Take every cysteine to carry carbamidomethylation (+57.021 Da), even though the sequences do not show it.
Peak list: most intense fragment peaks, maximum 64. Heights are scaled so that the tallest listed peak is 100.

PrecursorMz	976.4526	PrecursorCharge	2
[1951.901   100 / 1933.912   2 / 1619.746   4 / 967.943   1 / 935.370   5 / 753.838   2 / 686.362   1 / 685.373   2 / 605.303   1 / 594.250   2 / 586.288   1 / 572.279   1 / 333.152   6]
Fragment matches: y5 594.250, y8 935.370, y14^2 753.838, y15 1619.746, b3 333.152, b6-18 586.288, p-17^2 967.943, p 1951.901
Possible identities:
#1 NAFIGTVEGKPEDTACDK (about even)
Precursor neutral mass: 1950.891 Da

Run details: The proteins were cleaved with trypsin.